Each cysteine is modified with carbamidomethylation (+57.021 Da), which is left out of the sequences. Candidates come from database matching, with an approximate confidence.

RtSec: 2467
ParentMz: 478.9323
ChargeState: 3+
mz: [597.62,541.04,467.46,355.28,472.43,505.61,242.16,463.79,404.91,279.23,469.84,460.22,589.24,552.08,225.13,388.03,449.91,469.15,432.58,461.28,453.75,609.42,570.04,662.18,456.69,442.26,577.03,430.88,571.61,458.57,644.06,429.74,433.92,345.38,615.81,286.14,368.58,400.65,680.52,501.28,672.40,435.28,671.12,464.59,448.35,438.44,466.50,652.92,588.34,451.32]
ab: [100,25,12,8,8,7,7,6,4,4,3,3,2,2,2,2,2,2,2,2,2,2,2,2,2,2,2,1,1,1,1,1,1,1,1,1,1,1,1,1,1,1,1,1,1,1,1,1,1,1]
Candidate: LQLANSPSAHALGR (confidence 90%)
Mods: none
Elemental formula: C61H103N21O19
Precursor error: +0.8 ppm
Bonds covered: 3 of 13
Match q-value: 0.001
Neutral mass: 1433.775 Da
Residues the ladder does not order: L1-Q2, A4-S6, P7-R14
Peak labels: 404.91 [y8 2+]; 541.04 [y11 2+]; 597.62 [y12 2+]; 242.16 [b2]; 355.28 [b3]; 225.13 [b2-NH3]

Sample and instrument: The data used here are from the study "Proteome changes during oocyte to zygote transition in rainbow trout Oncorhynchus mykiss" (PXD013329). Taxonomy: Oncorhynchus mykiss. The study measures proteome changes in rainbow trout eggs across the oocyte-to-zygote transition using label-free quantification. Eggs from six females were sampled unfertilized and at 50 min, 200 min and 15 h after fertilization. Experimental condition: material: egg; extract: 1% SDS lysate, in-gel trypsin digest. The protein sample was treated with trypsin for digestion. These are CID spectra acquired on LTQ Orbitrap Elite. Low-resolution MS/MS; allow 0.5 m/z on fragment masses.